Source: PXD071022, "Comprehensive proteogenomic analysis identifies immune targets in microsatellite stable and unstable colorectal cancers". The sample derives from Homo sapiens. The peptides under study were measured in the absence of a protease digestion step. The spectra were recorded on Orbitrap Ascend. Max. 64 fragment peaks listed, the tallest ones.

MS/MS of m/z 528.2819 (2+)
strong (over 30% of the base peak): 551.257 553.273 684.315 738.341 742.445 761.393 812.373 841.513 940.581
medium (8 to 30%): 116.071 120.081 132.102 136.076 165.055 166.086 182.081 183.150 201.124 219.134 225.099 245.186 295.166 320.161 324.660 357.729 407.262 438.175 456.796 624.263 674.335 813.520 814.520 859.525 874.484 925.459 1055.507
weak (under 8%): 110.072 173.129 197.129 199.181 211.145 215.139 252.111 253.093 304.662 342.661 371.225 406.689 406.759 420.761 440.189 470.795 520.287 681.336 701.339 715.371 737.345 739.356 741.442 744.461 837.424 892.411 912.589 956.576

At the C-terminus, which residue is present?
Tyrosine (Y).

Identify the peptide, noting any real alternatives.
NHDALPLLY
Probability: 0.99

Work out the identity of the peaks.
110.072: imm. H | 136.076: imm. Y | 182.081: y1 | 252.111: b2 | 295.166: y2 | 324.660: b6 2+ | 438.175: b4 | 551.257: b5 | 761.393: b7 | 874.484: b8
Likely also present: SHSQLMQLI/2 at m/z 528.78, with 132.102: y1 | 225.099: b2 | 245.186: y2 | 440.189: b4 | 553.273: b5 | 684.315: b6 | 812.373: b7 | 925.459: b8